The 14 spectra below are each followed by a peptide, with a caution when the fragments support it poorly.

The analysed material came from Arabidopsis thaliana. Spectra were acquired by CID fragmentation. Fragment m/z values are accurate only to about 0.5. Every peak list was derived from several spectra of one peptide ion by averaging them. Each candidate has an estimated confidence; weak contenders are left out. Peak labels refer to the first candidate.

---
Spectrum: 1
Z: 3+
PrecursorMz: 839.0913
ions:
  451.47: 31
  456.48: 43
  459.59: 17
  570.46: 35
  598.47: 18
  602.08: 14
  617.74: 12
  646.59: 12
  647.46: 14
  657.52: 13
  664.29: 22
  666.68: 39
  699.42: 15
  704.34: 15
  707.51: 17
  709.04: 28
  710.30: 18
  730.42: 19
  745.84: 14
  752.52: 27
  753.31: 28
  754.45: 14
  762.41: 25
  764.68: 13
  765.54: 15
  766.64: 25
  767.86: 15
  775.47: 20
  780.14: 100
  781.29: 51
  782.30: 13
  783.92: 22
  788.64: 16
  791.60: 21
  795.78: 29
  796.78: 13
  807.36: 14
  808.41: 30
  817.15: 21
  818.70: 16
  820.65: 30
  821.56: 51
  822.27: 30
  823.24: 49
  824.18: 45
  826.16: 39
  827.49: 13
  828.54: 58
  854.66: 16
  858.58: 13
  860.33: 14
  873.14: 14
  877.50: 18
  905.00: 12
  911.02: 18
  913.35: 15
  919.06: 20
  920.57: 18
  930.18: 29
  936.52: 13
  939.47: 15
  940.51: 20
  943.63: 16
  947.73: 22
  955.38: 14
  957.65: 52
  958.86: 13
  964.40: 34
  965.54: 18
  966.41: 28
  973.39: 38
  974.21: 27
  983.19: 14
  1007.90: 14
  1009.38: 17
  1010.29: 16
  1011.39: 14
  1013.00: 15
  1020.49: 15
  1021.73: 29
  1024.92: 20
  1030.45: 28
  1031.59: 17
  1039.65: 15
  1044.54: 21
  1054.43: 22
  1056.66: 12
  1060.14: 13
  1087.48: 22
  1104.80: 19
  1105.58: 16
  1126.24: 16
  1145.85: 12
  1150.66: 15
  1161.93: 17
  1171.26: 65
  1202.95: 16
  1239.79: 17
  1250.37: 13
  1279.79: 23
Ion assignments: 456.48 (y4); 570.46 (y5); 657.52 (y6 or y11++); 780.14 (b10++); 873.14 (b11++); 930.18 (b12++); 957.65 (y8); 973.39 (b13++); 1039.65 (b6); 1056.66 (y9); 1171.26 (b17++)
Rank 1: (itraq8)-IMDDIFYEQVWNSNPALR - 0.90
Cleavages seen: 8 of 17
Source protein: Nudix hydrolase 3 (NUDT3, Q8L831)
Location: 233-250

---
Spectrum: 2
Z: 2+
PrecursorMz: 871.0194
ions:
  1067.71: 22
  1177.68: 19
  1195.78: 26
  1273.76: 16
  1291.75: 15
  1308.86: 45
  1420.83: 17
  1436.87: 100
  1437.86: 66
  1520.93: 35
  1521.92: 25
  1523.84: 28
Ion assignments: 1177.68 (b8); 1195.78 (y8); 1273.76 (b9-NH3); 1291.75 (y9-NH3); 1308.86 (y9)
Rank 1: (itraq8)-QLETTNVSLK(itraq8) - 0.90
Cleavages seen: 3 of 9
Source protein: GDP-mannose 3,5-epimerase (At5g28840, Q93VR3)
Location: 152-161

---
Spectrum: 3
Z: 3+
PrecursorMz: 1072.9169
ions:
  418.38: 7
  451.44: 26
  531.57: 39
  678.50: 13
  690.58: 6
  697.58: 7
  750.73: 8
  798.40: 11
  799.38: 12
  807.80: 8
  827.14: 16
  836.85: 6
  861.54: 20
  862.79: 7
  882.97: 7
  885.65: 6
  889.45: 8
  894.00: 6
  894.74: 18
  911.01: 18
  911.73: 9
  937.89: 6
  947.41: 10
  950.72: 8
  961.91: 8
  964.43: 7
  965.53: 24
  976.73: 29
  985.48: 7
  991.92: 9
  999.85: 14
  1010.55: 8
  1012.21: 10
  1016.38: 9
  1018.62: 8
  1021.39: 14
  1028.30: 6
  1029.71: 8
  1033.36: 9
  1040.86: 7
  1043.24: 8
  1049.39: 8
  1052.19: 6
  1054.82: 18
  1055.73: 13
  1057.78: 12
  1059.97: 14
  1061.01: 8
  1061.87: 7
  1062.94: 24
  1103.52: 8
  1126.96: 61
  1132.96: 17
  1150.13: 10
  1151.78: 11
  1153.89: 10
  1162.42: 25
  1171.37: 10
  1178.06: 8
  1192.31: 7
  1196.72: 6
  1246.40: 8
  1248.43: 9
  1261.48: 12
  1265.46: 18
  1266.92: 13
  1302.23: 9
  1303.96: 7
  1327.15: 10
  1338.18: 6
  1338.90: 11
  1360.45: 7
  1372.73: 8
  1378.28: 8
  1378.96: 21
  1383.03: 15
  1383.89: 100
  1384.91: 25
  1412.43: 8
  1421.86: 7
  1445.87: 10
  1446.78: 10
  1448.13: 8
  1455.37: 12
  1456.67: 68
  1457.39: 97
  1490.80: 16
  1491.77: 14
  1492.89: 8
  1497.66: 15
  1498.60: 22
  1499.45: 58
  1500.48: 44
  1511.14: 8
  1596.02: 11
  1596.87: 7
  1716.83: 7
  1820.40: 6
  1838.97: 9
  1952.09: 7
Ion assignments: 418.38 (b1); 451.44 (y1); 531.57 (b2); 678.50 (y3); 697.58 (a4); 807.80 (y4); 827.14 (b14++); 861.54 (b15-H2O++); 894.74 (y5); 950.72 (b7-NH3); 965.53 (y6); 976.73 (b17++); 1126.96 (b19++); 1151.78 (y7); 1162.42 (b20++); 1196.72 (b21-H2O++); 1261.48 (b22-H2O++); 1266.92 (a10); 1378.96 (y9); 1383.89 (b24++); 1596.02 (b13); 1596.87 (b13 13C); 1838.97 (b16); 1952.09 (b17)
Rank 1: (itraq8)-LLPPGGQVEVDDAGSVINWASENLK(itraq8) - 0.90
Cleavages seen: 12 of 24
Source protein: Chlorophyllase-1 (CLH1, O22527)
Location: 94-118

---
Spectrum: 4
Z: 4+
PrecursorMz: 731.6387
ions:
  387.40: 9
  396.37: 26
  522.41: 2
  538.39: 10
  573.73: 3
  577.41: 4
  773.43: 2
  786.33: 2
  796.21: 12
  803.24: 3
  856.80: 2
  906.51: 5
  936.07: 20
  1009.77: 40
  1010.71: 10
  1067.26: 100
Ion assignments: 396.37 (y5++); 538.39 (y2); 573.73 (b9++); 577.41 (y3-H2O); 773.43 (y5-H2O); 803.24 (b13++); 906.51 (y6); 936.07 (b15++); 1009.77 (b16++); 1067.26 (b17++)
Rank 1: (itraq8)-DIAGIAMGIEIESHEFDPVGSK(itraq8) - 0.60

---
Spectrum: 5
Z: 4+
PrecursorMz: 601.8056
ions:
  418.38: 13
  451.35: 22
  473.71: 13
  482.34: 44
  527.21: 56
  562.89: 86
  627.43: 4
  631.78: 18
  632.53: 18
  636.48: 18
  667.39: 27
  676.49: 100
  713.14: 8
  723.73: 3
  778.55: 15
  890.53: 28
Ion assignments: 418.38 (b1); 482.34 (y8++); 562.89 (b7++); 631.78 (y11-H2O++); 636.48 (y5); 667.39 (y12-H2O++); 676.49 (y12++); 890.53 (b5)
Rank 1: (itraq8)-IVMELYADTTPETAENFR - 0.90
Cleavages seen: 6 of 17
Source protein: Peptidyl-prolyl cis-trans isomerase CYP19-1 (CYP19-1, Q38900)
Location: 21-38

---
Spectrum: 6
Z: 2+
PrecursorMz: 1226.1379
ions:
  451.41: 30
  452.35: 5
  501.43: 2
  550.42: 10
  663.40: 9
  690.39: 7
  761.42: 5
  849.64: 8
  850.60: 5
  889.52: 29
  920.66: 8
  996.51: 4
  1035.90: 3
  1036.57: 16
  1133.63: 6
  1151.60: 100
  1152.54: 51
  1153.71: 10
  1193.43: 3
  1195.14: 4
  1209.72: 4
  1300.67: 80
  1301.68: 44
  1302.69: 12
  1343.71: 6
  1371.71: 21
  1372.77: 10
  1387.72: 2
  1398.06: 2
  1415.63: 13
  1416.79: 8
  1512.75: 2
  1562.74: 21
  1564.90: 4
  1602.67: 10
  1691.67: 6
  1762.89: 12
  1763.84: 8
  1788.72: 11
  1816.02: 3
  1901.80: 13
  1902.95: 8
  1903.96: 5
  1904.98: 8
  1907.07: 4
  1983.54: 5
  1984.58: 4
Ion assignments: 451.41 (y1); 452.35 (y1 13C); 550.42 (y2); 663.40 (y3); 849.64 (y5); 850.60 (y5 13C); 889.52 (b6); 920.66 (y6); 1036.57 (b7); 1133.63 (b8-H2O); 1151.60 (b8); 1152.54 (b8 13C); 1300.67 (y9); 1301.68 (y9 13C); 1343.71 (a10); 1371.71 (b10); 1372.77 (b10 13C); 1415.63 (y10); 1416.79 (y10 13C); 1562.74 (y11); 1602.67 (b12); 1691.67 (y12); 1762.89 (y13); 1763.84 (y13 13C); 1788.72 (b14); 1816.02 (y14-H2O); 1901.80 (b15); 1902.95 (b15 13C); 1904.98 (y15)
Rank 1: (itraq8)-ELAAAEFDGYC(cam)AGELVK(itraq8) - 0.99
Cleavages seen: 12 of 16
Source protein: Nucleoid-associated protein At2g24020, chloroplastic (STIC2, O82230)
Location: 99-115

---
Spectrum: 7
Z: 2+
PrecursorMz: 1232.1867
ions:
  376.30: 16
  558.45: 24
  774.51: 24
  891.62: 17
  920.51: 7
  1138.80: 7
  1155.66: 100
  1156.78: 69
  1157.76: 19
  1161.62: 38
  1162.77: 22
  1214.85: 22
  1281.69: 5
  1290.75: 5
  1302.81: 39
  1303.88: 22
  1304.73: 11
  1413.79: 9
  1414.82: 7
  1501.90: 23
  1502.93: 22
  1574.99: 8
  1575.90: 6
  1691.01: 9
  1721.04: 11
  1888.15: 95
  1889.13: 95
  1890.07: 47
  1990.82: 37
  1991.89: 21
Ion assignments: 376.30 (b1); 558.45 (b3-H2O); 774.51 (y8); 891.62 (b6); 1138.80 (y12-NH3); 1155.66 (y12); 1156.78 (y12 13C); 1161.62 (b9); 1162.77 (b9 13C); 1290.75 (b10-H2O); 1302.81 (y13); 1303.88 (y13 13C); 1413.79 (y14-NH3); 1414.82 (y14-NH3 13C); 1501.90 (y15); 1502.93 (y15 13C); 1575.90 (b13); 1888.15 (y19); 1889.13 (y19 13C)
Rank 1: (itraq8)-AVTPAFAAQFPGLNGLGLSTAR - 0.90
Cleavages seen: 8 of 21
Source protein: Germin-like protein subfamily 3 member 1 (GLP1, P94040)
Location: 67-88

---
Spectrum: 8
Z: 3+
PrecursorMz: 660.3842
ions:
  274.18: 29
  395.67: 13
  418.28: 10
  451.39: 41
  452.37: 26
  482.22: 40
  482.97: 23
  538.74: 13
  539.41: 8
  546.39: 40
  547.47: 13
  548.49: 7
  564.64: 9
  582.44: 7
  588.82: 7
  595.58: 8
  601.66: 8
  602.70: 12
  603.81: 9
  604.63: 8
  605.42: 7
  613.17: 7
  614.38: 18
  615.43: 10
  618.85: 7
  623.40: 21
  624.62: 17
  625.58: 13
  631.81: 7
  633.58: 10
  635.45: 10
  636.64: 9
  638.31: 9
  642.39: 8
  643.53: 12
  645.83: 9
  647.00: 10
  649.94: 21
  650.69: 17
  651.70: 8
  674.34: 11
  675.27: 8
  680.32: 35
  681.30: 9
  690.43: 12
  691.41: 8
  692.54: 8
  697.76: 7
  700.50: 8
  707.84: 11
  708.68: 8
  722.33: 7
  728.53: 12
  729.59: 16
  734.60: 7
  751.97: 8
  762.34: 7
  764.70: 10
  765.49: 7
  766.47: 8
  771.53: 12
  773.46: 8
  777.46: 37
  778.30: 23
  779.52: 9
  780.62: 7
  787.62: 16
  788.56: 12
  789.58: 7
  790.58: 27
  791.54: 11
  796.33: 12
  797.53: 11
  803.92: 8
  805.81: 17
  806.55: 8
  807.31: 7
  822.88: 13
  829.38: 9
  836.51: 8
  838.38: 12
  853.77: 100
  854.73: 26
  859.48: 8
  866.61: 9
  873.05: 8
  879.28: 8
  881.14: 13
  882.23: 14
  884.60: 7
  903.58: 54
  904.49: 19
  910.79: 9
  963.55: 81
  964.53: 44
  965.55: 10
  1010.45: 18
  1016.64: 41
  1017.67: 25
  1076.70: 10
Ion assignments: 274.18 (y2); 418.28 (b1); 482.22 (y9++); 538.74 (y10++); 546.39 (b2); 547.47 (b2 13C); 595.58 (y11++); 623.40 (y5); 680.32 (y6); 681.30 (y6 13C); 773.46 (b4-NH3); 790.58 (b4); 791.54 (b4 13C); 853.77 (b13++); 903.58 (b5); 904.49 (b5 13C); 963.55 (y9); 964.53 (y9 13C); 1016.64 (b6); 1017.67 (b6 13C); 1076.70 (y10)
Rank 1: (itraq8)-IQPFLLPSVGPHDVR - 0.99
Cleavages seen: 8 of 14
Source protein: Sorbitol dehydrogenase (SDH, Q9FJ95)
Location: 31-45

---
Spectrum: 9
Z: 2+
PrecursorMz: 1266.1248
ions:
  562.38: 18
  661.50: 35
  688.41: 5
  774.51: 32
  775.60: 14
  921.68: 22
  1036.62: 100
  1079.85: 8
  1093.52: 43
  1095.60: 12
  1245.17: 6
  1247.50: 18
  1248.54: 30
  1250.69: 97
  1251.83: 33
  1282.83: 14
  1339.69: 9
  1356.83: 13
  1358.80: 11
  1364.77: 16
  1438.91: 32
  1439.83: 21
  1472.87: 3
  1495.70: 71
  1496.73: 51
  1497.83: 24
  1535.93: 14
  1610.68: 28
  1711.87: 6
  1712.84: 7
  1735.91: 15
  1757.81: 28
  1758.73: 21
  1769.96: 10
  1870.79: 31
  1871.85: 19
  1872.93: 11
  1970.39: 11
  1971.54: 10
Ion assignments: 562.38 (b3); 661.50 (b4); 688.41 (y6-H2O); 774.51 (b5); 775.60 (b5 13C); 921.68 (b6); 1036.62 (b7); 1093.52 (y9); 1282.83 (b9); 1339.69 (b10); 1364.77 (y12); 1438.91 (b11); 1439.83 (b11 13C); 1495.70 (y13); 1496.73 (y13 13C); 1610.68 (y14); 1711.87 (b13); 1712.84 (b13 13C); 1757.81 (y15); 1758.73 (y15 13C); 1870.79 (y16); 1871.85 (y16 13C)
Rank 1: (itraq8)-VSAVLFDMDGVLC(cam)NSEDLSR - 0.99
Cleavages seen: 10 of 19
Source protein: Protein SUPPRESSOR OF QUENCHING 1, chloroplastic (SOQ1, Q8VZ10)
Location: 74-93

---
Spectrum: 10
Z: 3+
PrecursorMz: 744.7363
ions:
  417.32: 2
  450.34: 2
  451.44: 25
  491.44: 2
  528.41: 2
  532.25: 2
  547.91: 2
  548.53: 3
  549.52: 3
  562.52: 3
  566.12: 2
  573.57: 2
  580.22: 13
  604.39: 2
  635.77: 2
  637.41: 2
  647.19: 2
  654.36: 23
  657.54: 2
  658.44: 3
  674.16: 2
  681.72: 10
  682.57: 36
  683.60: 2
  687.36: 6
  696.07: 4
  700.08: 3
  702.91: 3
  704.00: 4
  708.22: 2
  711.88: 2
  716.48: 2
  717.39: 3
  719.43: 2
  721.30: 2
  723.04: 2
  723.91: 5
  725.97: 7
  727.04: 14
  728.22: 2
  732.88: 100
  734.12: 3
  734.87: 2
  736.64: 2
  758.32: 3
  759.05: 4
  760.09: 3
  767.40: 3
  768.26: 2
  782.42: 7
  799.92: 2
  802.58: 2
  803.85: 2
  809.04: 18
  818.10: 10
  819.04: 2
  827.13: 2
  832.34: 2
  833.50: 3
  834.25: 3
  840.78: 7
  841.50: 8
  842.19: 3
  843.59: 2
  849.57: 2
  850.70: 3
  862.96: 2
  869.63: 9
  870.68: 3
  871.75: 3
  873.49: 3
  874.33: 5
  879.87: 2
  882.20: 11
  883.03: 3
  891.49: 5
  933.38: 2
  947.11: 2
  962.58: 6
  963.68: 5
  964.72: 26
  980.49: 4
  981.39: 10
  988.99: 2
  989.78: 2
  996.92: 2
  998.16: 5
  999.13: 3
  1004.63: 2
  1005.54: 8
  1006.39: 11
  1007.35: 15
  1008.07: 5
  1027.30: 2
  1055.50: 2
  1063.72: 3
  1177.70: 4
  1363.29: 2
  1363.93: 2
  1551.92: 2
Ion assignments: 451.44 (y1); 580.22 (y2 or b8-H2O++); 604.39 (b2); 681.72 (y3); 682.57 (b9++); 725.97 (b10++); 782.42 (y4); 818.10 (b12-H2O++); 827.13 (b12++); 849.57 (b5); 869.63 (y5); 870.68 (y5 13C); 891.49 (b13++); 962.58 (b6); 1055.50 (y6); 1063.72 (b7); 1177.70 (b8)
Rank 1: (itraq8)-WLGGMLTNWSTTEK(itraq8) - 0.90
Cleavages seen: 10 of 13
Source protein: Small ribosomal subunit protein uS2c (rps2, P56797)
Location: 100-113

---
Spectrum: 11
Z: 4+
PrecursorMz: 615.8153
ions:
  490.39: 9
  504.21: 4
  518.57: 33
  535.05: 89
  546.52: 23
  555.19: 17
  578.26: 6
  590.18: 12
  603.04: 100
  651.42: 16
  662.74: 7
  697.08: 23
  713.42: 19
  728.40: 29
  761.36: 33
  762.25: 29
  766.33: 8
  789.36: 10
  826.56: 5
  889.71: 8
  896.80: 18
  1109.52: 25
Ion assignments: 518.57 (y4); 535.05 (y9++); 603.04 (b10-H2O++); 651.42 (b4); 697.08 (b12++); 766.33 (b5); 1109.52 (b9)
Rank 1: (itraq8)-AGSMDNGDGIAVGWLGHPVFR - 0.90
Cleavages seen: 5 of 20
Source protein: Photosystem II CP47 reaction center protein (psbB, P56777)
Location: 327-347

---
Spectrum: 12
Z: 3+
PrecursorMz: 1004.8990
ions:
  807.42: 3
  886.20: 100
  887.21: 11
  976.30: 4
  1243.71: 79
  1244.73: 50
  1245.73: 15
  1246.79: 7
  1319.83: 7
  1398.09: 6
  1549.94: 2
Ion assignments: 1243.71 (b9); 1244.73 (b9 13C)
Rank 1: (itraq8)-VLDNGLLVDPHDQQSISEALLK(itraq8) - 0.60

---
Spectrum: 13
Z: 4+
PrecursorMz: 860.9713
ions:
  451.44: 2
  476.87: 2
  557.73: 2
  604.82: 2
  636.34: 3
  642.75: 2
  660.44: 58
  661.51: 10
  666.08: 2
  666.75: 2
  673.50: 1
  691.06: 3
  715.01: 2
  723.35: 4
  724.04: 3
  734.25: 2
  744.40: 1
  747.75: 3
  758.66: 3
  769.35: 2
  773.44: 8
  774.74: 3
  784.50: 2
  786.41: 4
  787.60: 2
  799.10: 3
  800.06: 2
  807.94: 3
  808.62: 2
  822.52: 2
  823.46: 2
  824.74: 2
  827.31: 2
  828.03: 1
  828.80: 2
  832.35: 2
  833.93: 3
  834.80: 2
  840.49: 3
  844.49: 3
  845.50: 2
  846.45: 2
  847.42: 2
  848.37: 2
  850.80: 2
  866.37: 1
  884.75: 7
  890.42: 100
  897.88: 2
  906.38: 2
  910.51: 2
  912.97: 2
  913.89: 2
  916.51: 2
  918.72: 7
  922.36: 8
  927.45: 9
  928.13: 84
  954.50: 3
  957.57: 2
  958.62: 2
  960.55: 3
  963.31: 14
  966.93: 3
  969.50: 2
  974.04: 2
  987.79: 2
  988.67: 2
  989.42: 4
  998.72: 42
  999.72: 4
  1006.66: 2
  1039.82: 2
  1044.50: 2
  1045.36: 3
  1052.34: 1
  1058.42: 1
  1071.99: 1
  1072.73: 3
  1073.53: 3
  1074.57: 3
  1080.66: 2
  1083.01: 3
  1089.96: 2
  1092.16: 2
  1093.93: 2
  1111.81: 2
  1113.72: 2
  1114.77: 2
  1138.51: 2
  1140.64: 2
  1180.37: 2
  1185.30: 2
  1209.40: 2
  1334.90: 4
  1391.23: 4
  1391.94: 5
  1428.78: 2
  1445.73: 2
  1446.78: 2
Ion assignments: 660.44 (y6); 661.51 (y6 13C); 723.35 (y13++); 773.44 (y7); 844.49 (y8); 845.50 (y8 13C); 958.62 (y9); 963.31 (b13++); 998.72 (b14++); 1072.73 (y10); 1083.01 (y20++); 1185.30 (b17++); 1334.90 (b20++); 1391.23 (b21++)
Rank 1: (itraq8)-ASGK(itraq8)PVQFTAESLAPEFNNAIPSSLTR - 0.90
Cleavages seen: 8 of 26
Source protein: Glycine dehydrogenase (decarboxylating) 2, mitochondrial (GLDP2, O80988)
Location: 515-541

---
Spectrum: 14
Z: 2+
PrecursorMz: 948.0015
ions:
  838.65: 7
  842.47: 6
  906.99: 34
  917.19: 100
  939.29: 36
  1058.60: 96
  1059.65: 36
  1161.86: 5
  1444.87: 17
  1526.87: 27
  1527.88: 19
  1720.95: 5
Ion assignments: 842.47 (y8-H2O); 939.29 (precursor-H2O++); 1058.60 (y10); 1059.65 (y10 13C); 1720.95 (b14)
Rank 1: (itraq8)-M(ox)GNITPTTGTQGQIR - 0.60